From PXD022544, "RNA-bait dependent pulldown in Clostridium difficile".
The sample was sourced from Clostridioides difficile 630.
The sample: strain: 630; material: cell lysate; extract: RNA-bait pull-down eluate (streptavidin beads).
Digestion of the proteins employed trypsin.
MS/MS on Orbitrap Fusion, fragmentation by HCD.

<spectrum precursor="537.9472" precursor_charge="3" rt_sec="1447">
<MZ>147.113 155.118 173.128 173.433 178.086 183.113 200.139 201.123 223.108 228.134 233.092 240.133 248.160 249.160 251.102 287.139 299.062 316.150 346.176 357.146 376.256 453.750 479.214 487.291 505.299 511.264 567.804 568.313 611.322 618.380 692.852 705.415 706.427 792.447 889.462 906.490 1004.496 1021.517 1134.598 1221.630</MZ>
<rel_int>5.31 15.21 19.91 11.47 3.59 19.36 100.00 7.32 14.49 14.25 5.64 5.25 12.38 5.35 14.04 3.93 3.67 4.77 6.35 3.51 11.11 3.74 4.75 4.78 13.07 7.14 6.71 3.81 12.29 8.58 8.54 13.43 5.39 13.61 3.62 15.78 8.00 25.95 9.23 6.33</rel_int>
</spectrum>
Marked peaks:
147.11,y1
248.16,y2
376.26,y3
505.30,y4
618.38,y5
705.42,y6
792.45,y7
906.49,y8
453.75,y8 2+
1021.52,y9
511.26,y9 2+
1134.60,y10
567.80,y10 2+
1221.63,y11
611.32,y11 2+
692.85,y12 2+
228.13,b2
487.29,y4-H2O
889.46,y8-NH3
1004.50,y9-NH3
200.14,a2
173.13,int. SL-CO
183.11,int. SL-H2O
201.12,int. SL
223.11,int. YS-CO
233.09,int. YS-H2O
251.10,int. YS
316.15,int. SLD
479.21,int. YSLD
Candidate sequences: {"NIYSLDNSSIEKTK": "almost certain"}
Modified residues: none
Mass error: +2.9 ppm
Bond coverage: 12 of 13
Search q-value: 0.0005
Species: Clostridioides difficile
Measured neutral mass: 1610.820 Da
Order not shown by the fragments: N1-I2